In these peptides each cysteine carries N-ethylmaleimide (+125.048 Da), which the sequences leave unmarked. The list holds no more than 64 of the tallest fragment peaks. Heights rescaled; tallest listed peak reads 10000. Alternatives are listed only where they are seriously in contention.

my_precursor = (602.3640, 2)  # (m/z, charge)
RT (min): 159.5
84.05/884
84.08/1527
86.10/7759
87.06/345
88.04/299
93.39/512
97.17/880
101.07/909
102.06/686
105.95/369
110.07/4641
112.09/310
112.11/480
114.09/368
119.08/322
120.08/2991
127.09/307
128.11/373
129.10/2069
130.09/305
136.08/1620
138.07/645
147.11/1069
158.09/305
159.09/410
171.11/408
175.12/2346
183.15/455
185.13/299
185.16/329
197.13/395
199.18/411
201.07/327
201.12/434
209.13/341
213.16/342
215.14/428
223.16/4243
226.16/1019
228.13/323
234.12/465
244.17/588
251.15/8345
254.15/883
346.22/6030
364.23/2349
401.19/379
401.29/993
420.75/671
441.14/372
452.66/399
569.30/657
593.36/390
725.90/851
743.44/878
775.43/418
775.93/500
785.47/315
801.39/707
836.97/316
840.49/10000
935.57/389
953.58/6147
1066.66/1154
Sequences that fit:
#1 HLLPGGLDLLR: almost certain, 99%
Molecular formula: C55H94N16O14
Theoretical neutral mass: 1202.7135 Da
Matched intensity: 67%
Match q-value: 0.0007
Precursor neutral mass: 1202.713 Da
Order not shown by the fragments: G5-D8
Fragment annotation: 86.10 = imm L/I | 88.04 = imm D | 110.07 = imm H | 112.09 = imm R-NH3 | 158.09 = y1-NH3 | 171.11 = internal GL | 175.12 = y1 | 223.16 = a2 | 228.13 = internal GGL | 251.15 = b2 | 346.22 = b3-H2O | 364.23 = b3 | 401.29 = y3 | 420.75 = y8^2 | 593.36 = p-H2O^2 | 743.44 = y7 | 840.49 = y8 | 935.57 = y9-H2O | 953.58 = y9 | 1066.66 = y10

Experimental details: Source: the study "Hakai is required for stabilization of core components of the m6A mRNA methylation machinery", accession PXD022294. In terms of species, the sample is from Drosophila melanogaster. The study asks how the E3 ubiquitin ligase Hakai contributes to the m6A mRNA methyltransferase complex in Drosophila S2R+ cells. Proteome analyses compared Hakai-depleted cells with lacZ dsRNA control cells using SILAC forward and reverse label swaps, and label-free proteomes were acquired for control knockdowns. Sample conditions: strain: S2R+; material: cells; genotype: control knockdown (lacZ dsRNA). The sample was digested using trypsin. The measurements used Q Exactive Plus as the mass spectrometer and HCD for fragmentation.